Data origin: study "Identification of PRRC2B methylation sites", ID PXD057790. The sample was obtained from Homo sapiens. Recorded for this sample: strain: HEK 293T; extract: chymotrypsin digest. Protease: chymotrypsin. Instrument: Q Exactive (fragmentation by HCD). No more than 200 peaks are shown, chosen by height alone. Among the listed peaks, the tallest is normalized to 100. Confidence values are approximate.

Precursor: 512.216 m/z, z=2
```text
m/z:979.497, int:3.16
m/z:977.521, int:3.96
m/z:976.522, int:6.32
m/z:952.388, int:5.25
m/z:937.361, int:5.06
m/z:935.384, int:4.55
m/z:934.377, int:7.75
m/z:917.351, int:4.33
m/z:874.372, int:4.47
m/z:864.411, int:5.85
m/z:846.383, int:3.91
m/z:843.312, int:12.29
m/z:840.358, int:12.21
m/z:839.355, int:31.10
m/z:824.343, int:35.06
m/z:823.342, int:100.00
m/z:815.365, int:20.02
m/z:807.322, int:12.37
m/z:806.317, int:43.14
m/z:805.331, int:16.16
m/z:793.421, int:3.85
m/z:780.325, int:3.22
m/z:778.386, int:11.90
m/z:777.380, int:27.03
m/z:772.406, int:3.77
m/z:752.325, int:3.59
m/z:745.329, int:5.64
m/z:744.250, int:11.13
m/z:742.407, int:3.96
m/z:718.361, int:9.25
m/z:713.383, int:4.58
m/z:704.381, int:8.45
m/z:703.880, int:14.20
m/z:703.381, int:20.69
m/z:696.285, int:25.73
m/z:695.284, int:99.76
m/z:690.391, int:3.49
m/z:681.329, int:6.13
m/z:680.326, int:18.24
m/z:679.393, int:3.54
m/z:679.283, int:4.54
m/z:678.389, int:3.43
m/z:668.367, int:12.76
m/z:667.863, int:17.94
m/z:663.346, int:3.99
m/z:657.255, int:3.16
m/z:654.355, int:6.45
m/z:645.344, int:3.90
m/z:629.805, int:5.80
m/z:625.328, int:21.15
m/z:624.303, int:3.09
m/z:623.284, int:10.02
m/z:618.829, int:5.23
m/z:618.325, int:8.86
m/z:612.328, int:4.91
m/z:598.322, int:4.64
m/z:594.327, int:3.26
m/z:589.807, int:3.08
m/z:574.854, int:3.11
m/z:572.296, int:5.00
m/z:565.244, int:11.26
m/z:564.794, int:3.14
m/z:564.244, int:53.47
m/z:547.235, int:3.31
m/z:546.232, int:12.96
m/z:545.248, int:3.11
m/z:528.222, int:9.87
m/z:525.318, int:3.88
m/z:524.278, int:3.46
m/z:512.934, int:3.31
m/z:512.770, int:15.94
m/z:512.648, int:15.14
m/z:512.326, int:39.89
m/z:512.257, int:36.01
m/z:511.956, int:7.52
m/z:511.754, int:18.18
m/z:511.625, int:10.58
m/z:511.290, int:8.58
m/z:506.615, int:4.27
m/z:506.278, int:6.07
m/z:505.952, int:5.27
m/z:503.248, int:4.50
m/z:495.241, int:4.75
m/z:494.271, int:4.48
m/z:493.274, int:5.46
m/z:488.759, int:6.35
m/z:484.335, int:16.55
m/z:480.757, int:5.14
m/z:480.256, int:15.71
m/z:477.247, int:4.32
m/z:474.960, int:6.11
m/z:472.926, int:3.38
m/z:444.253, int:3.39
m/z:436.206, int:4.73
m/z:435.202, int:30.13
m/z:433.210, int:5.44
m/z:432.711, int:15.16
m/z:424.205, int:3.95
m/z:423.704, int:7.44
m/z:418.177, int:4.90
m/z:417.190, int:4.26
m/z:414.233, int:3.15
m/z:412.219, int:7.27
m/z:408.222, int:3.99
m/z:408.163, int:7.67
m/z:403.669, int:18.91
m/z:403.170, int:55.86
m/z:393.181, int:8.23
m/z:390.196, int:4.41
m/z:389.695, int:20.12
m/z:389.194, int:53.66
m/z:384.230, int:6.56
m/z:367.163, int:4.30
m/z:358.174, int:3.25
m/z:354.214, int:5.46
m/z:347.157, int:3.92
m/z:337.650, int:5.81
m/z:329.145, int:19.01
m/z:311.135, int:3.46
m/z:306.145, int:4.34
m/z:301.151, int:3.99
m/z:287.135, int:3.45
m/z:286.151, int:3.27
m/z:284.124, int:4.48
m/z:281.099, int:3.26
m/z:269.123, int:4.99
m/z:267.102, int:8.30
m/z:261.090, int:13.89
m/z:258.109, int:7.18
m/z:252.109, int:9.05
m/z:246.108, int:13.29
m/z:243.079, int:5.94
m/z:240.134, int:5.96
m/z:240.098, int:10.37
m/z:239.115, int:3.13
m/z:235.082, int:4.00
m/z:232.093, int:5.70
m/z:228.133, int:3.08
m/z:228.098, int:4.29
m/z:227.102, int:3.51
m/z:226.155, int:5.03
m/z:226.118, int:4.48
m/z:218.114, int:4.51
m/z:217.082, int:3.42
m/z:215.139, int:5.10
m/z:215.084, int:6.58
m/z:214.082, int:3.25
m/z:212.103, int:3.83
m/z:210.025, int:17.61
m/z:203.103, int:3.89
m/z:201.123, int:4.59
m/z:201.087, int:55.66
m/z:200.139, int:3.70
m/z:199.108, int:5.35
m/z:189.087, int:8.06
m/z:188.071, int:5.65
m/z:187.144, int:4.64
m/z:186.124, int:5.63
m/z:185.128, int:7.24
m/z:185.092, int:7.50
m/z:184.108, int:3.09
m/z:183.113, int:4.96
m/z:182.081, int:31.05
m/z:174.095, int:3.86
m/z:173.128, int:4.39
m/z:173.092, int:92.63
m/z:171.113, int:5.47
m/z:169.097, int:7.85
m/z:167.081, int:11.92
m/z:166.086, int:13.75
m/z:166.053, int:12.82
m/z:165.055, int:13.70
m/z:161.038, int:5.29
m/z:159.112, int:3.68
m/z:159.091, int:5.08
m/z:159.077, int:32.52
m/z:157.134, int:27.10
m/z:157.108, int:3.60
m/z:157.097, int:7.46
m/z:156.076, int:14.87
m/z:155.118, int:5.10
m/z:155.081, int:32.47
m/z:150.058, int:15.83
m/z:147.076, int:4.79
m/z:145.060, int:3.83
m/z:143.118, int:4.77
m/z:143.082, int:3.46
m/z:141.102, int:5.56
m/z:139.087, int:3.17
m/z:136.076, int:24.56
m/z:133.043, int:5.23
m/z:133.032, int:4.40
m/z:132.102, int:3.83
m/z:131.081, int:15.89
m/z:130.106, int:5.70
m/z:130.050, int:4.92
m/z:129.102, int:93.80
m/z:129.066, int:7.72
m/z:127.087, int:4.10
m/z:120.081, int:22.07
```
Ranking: {"AEQMEREM": "confident, 99%"}
Modified residues: none
Chemical formula: C39H66N12O16S2
Monoisotopic mass: 1022.4161 Da
Matched intensity: 34%
Cleavages seen: 7 of 7
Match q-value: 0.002
Termini: one end was not made by the enzyme
Residues the ladder does not order: none
Peaks accounted for:
* 150.058 = y1
* 173.092 = a2
* 174.095 = a2 iso1
* 201.087 = b2
* 261.090 = y2-H2O
* 301.151 = a3
* 311.135 = b3-H2O
* 329.145 = b3
* 403.170 = y6-H2O 2+
* 403.669 = y6-H2O 2+ iso1
* 417.190 = y3-H2O
* 418.177 = y3-NH3
* 435.202 = y3
* 436.206 = y3 iso1
* 545.248 = int(QMER)
* 546.232 = y4-H2O
* 547.235 = y4-H2O iso1
* 564.244 = y4
* 565.244 = y4 iso1
* 695.284 = y5
* 696.285 = y5 iso1
* 745.329 = b6
* 805.331 = y6-H2O
* 806.317 = y6-NH3
* 807.322 = y6-NH3 iso1
* 823.342 = y6
* 824.343 = y6 iso1
* 874.372 = b7
* 934.377 = y7-H2O
* 935.384 = y7-H2O iso1
* 952.388 = y7